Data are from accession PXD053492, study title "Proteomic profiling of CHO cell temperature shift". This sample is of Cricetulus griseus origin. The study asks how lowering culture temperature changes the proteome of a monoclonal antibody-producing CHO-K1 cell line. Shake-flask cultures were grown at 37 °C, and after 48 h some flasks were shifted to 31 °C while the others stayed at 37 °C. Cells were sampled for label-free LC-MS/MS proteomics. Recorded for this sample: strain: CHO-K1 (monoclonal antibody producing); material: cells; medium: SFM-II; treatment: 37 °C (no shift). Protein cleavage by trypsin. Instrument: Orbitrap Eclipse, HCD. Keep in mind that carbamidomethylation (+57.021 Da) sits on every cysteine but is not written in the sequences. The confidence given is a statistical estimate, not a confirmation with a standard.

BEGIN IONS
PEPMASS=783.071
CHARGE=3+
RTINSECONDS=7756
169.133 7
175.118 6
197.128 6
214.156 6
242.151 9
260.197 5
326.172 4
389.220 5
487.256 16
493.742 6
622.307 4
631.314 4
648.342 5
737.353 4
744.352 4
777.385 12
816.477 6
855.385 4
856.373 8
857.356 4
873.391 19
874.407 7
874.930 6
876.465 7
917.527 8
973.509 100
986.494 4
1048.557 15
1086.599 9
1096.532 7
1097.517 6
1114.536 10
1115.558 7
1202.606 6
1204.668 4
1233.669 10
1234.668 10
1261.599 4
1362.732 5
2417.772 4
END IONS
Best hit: QLDVSSNELQFLPVELCSLR
Chance of being right: 99%
Runners-up: none found
Mods: only the fixed ones
Elemental formula: C102H167N27O34S
Matched intensity: 75%
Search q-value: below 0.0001
Order not fixed by the main ion series: Q1-L2, D3-N7, L16-L19
Peak annotations:
mz,ion
175.118,y1+
648.342,y5+
777.385,y6+
876.465,y7+
973.509,y8+
487.256,y8++
1086.599,y9+
1233.669,y10+
242.151,b2+
744.352,b7+
873.391,b8+
986.494,b9+
1114.536,b10+
1261.599,b11+
631.314,y5-NH3+
855.385,b8-H2O+
856.373,b8-NH3+
1096.532,b10-H2O+
1097.517,b10-NH3+
214.156,a2+
169.133,PV-CO internal
197.128,PV internal
326.172,PVE internal
389.220,LQF internal
1234.668,y10+ iso1